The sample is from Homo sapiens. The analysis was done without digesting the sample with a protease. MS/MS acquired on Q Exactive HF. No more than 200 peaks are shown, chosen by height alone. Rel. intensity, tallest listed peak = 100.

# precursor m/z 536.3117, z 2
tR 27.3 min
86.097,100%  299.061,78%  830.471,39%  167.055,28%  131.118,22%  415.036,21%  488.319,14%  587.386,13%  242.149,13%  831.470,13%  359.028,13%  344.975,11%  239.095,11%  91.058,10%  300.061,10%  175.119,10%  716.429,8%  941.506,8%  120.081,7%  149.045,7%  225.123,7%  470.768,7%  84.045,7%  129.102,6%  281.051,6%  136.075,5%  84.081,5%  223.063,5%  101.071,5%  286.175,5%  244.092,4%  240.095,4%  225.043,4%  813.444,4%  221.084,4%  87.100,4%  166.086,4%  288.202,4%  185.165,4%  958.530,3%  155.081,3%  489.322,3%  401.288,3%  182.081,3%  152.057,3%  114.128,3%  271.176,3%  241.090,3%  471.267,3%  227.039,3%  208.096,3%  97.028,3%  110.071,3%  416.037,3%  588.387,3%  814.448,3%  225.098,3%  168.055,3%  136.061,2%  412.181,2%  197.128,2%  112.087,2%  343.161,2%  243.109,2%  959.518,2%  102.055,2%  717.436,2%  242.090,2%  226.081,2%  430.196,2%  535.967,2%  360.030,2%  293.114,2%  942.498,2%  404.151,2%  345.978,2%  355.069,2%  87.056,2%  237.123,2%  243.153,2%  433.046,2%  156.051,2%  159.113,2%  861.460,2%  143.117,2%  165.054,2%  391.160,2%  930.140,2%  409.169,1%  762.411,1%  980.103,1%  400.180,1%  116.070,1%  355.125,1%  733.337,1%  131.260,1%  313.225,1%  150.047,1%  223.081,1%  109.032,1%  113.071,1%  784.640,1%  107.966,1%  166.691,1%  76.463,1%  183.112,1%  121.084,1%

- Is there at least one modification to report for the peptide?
  None to report.

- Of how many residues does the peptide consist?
  It contains 9 residues.

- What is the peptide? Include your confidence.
  IQNEVSILR
Conf.: 99%

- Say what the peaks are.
  175.119 is y1, 288.202 is y2, 401.288 is y3, 488.319 is y4, 587.386 is y5, 716.429 is y6, 830.471 is y7, 958.530 is y8, 242.149 is b2, 271.176 is y2-17, 813.444 is y7-17, 941.506 is y8-17, 470.768 is y8-18^2+, 225.123 is b2-17, 343.161 is internal-NEV, 84.045 is E-18 immonium, 86.097 is L/I immonium, 87.056 is N immonium, 101.071 is Q immonium, 102.055 is E immonium, 112.087 is R-17 immonium, 87.100 is L/I immonium iso1, 243.153 is b2 iso1, 471.267 is y8-18^2+ iso1, 489.322 is y4 iso1, 588.387 is y5 iso1, 717.436 is y6 iso1, 814.448 is y7-17 iso1, 831.470 is y7 iso1

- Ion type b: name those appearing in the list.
  b2.

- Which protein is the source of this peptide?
  Serine/threonine-protein kinase DCLK1 (DCLK1, O15075), residues 433 to 441.

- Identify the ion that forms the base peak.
  m/z 86.097, ion L/I immonium, the immonium ion of leucine or isoleucine.

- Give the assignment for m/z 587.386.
  m/z: 587.386 | Ion: y5 | Description: the last 5 residues (VSILR), charge 1+